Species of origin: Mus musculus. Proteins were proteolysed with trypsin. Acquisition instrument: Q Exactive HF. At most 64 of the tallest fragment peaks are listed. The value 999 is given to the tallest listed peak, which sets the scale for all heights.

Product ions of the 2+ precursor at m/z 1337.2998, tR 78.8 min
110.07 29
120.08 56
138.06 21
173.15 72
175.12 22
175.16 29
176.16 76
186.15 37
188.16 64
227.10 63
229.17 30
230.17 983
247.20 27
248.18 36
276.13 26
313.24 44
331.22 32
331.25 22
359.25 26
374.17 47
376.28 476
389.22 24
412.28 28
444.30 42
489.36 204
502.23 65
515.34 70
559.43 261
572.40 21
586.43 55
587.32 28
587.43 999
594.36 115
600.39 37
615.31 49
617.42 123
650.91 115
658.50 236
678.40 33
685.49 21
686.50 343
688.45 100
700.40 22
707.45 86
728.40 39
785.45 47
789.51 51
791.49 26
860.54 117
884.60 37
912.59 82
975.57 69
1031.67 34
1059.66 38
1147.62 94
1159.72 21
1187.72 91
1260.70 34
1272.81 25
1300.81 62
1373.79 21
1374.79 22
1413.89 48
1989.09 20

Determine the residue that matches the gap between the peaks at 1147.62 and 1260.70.
The gap equals 113.08 and corresponds to leucine or isoleucine (L/I), which has a residue mass of 113.08.

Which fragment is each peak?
{"376.28": "y1 +K[TMT6plex]", "489.36": "y2 +L", "617.42": "y3 +Q", "688.45": "y4 +A", "789.51": "y5 +T", "860.54": "y6 +A", "975.57": "y7 +D", "1147.62": "y9 +GD", "1260.70": "y10 +I", "1373.79": "y11 +L", "587.43": "b1 +[TMT6plex]-K[TMT6plex]", "686.50": "b2 +V", "912.59": "b4 +PE", "1059.66": "b5 +F", "1187.72": "b6 +Q", "1300.81": "b7 +L", "1413.89": "b8 +L", "359.25": "y1-NH3", "600.39": "y3-NH3", "559.43": "a1", "658.50": "a2", "884.60": "a4", "1031.67": "a5", "1159.72": "a6", "1272.81": "a7", "227.10": "internal PE", "276.13": "internal FQ", "374.17": "internal PEF", "389.22": "internal FQL", "502.23": "internal PEFQ", "615.31": "internal PEFQL", "728.40": "internal PEFQLL", "120.08": "F immonium", "230.17": "whole tag", "1374.79": "y11 isotope"}

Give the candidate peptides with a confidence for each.
- [TMT6plex]-K[TMT6plex]VPEFQLLIGDDATAQLK[TMT6plex], 99%